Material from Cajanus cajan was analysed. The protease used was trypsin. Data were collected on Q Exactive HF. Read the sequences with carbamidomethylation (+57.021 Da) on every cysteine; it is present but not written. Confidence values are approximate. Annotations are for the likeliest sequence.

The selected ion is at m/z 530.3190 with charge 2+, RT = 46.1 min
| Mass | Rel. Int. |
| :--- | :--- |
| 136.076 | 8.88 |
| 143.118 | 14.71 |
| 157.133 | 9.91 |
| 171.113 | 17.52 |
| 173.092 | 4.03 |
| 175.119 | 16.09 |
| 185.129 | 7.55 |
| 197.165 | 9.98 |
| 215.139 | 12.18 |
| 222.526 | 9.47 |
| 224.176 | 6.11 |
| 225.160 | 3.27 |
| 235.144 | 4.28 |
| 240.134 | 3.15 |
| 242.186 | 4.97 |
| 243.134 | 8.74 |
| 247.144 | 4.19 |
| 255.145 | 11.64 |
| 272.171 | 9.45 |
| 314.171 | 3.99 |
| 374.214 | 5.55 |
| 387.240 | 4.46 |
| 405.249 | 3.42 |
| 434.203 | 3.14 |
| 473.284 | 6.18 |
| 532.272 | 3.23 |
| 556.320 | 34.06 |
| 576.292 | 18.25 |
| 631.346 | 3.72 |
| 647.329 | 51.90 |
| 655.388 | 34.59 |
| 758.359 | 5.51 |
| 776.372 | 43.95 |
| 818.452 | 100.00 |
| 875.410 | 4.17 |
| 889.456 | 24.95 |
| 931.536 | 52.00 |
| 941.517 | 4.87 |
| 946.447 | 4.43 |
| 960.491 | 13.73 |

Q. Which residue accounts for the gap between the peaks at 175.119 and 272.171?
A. A gap of 97.052 fits proline (P), residue mass 97.053.

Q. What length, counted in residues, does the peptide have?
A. A total of 9 residues.

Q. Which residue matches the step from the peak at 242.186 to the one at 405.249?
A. The two peaks differ by 163.063; this matches tyrosine (Y), residue mass 163.063.

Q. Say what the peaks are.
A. {"y1": 175.12, "y2": 272.17, "y5": 556.32, "y6": 655.39, "y7": 818.45, "y8": 931.54, "b2": 242.19, "b3": 405.25, "y2-NH3": 255.15, "b2-H2O": 224.18, "b2-NH3": 225.16, "b3-H2O": 387.24, "YVGN internal": 434.20, "imm. Y": 136.08}

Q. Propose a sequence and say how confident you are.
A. KLYVGNIPR, 99%
Further peaks fit a co-eluting peptide: LAEDVDLER (2+, m/z 530.27): b2 185.13, b3 314.17, y4 532.27, y7 875.41, y8 946.45